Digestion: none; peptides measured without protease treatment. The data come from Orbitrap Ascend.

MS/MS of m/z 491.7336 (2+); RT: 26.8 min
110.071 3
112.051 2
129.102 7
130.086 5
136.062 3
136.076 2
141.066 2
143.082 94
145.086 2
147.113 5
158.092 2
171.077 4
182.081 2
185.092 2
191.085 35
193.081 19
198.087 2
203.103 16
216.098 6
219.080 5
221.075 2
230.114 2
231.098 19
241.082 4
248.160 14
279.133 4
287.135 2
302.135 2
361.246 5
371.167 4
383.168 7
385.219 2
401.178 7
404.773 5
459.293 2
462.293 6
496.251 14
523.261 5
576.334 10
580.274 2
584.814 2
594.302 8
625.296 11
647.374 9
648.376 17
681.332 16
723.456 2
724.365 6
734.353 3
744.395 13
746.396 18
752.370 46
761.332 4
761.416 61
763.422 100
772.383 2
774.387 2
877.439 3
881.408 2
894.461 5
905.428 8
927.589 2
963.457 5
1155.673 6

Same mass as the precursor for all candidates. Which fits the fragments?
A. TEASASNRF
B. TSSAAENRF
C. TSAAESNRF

Chosen: A (TEASASNRF). Per candidate, the matched b and y ions number 7 for A, 1 for B and 2 for C.

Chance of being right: 0.99
Peak labels:
523.261,y4
594.302,y5
681.332,y6
752.370,y7
881.408,y8
231.098,b2
302.135,b3
734.353,y7-H2O
203.103,a2